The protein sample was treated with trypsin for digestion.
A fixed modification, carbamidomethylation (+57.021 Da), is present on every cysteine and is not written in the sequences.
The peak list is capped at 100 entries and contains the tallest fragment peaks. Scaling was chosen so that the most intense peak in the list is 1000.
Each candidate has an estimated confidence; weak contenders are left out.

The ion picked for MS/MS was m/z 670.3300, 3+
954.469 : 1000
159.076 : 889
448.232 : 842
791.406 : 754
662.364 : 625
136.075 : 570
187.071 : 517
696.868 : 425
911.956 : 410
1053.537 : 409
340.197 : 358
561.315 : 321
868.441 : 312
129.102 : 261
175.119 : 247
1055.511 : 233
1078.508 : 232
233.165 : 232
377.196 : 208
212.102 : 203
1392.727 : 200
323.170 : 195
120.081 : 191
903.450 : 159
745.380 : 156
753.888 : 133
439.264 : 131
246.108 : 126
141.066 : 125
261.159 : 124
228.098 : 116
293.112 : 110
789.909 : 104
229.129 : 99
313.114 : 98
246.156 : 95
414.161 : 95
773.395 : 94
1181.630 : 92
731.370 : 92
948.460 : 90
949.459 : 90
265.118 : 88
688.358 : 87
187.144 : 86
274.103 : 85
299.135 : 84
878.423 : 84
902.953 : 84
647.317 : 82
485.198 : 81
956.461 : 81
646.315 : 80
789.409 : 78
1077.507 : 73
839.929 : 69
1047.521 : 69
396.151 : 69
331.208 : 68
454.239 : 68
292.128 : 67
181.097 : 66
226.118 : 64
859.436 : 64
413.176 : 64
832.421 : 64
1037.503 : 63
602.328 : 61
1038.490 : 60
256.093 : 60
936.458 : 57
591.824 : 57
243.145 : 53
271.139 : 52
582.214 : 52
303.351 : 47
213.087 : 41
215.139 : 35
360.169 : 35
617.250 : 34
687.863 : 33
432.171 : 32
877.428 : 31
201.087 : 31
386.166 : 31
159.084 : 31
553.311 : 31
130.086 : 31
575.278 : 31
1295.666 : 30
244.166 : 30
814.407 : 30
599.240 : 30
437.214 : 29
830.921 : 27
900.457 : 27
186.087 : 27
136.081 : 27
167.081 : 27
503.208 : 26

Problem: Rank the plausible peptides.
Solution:
* DASGTANPNKVYETIAMAR, probability 99%

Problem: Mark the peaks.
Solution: imm(Y) (136.075), a2 (159.076), y1 (175.119), internal AN (186.087), b2 (187.071), internal TI-CO (187.144), internal NP (212.102), internal TI (215.139), y2-NH3 (229.129), internal NK (243.145), a3 (246.108), y2 (246.156), b3-H2O (256.093), internal YE-CO (265.118), b3 (274.103), internal YE (293.112), b4-H2O (313.114), y6-NH3++ (323.170), internal PNK (340.197), y3-NH3 (360.169), y3 (377.196), b5-H2O (414.161), b5 (432.171), internal PNKV (439.264), y4 (448.232), internal NPNK (454.239), b6-H2O (485.198), b6 (503.208), y5 (561.315), b7-H2O (599.240), internal PNKVY (602.328), b7 (617.250), y6 (662.364), y12-H2O++ (687.863), y12-NH3++ (688.358), y12++ (696.868), internal PNKVYE (731.370), y13-NH3++ (745.380), y13++ (753.888), y7-H2O (773.395), y14++ (789.409), y14++ isotope (789.909), y7 (791.406), y15-H2O++ (830.921), y15++ (839.929), y16-H2O++ (859.436), y16++ (868.441), y17-H2O++ (902.953), y17-NH3++ (903.450), y17++ (911.956), y8-H2O (936.458), y8 (954.469), b11-H2O (1037.503), b11-NH3 (1038.490), y9 (1053.537), b11 (1055.511), y10 (1181.630), y11 (1295.666), y12 (1392.727)